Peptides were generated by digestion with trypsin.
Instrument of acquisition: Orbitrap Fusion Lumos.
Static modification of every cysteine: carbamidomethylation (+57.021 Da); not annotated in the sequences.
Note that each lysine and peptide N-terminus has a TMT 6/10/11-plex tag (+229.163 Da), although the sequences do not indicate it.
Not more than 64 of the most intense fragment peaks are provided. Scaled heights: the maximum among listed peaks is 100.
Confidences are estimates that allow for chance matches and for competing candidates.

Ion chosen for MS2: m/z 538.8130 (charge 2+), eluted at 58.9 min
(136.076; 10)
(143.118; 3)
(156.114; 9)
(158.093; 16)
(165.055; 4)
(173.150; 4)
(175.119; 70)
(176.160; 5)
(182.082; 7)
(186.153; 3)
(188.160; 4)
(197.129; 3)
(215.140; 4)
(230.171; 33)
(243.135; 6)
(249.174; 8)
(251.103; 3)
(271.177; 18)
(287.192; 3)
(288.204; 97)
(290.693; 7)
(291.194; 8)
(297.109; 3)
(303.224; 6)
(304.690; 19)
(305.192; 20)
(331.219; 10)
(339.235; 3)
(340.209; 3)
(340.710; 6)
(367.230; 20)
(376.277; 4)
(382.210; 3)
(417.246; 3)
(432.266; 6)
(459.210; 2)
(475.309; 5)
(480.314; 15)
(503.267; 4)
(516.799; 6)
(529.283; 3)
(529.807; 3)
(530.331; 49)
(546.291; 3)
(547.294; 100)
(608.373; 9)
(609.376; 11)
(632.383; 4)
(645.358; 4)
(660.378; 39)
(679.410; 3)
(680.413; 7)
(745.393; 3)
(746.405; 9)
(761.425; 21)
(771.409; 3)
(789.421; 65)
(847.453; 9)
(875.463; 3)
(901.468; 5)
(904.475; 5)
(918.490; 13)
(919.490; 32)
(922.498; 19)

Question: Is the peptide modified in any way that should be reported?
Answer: Modifications to report: none.

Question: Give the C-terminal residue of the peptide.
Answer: Arginine (R)

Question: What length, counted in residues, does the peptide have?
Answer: Length: 7 residues.

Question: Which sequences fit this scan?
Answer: TTDLEIR (confidence 99%)

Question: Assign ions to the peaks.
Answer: 175.119 is y1 | 288.204 is y2 | 417.246 is y3 | 530.331 is y4 | 645.358 is y5 | 746.405 is y6 | 331.219 is b1 | 432.266 is b2 | 547.294 is b3 | 660.378 is b4 | 789.421 is b5 | 158.093 is y1-17 | 271.177 is y2-17 | 529.283 is b3-18 | 771.409 is b5-18 | 303.224 is a1 | 632.383 is a4 | 761.425 is a5 | 529.807 is p-18^2+ | 215.140 is int LE-28 | 243.135 is int LE | 459.210 is int TDLE | 230.171 is whole tag

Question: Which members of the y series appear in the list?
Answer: y1, y2, y3, y4, y5 and y6.

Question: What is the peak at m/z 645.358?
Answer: It is y5 at m/z 645.358: the last 5 residues (DLEIR), charge 1+.

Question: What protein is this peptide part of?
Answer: Catenin delta-2 (Ctnnd2, O35927), residues 645 to 651.